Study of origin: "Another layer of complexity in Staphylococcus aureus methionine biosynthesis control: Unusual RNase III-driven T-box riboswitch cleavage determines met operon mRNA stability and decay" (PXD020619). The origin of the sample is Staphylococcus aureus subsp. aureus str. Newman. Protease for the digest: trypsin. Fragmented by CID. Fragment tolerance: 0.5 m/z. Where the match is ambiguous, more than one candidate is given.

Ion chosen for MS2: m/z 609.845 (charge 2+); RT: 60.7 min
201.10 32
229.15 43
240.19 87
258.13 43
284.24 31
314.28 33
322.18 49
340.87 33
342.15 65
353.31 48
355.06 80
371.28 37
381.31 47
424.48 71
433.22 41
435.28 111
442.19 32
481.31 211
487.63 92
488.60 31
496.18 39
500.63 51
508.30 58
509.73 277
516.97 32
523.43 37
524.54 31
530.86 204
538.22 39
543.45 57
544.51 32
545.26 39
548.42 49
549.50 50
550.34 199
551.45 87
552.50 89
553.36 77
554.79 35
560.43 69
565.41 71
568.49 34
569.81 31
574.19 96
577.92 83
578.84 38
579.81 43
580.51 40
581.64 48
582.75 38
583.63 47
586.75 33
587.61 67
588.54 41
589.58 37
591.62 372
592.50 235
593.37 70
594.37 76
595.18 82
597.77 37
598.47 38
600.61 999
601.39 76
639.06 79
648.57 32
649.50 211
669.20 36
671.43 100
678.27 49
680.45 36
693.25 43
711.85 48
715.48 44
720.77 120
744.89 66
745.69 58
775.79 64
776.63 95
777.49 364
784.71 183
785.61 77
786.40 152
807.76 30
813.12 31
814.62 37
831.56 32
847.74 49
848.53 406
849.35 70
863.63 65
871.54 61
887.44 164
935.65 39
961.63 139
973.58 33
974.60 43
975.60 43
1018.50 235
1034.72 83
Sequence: ASVLAQVDIHR(+10.01) (99%)
Molecular formula: C46[13C]6H89N13[15N]4O16; Matched intensity: 38%; Taxon: Staphylococcus aureus; Measured neutral mass: 1217.675 Da
Peak assignments:
240.19	b_3-H2O
258.13	b_3
322.18	y_2
353.31	b_4-H2O
371.28	b_4
435.28	y_3
481.31	y_8²⁺
530.86	y_9²⁺
550.34	y_4
551.45	y_4 13C
600.61	p-H2O²⁺
649.50	y_5
777.49	y_6
848.53	y_7
849.35	y_7 13C
961.63	y_8
1034.72	b_10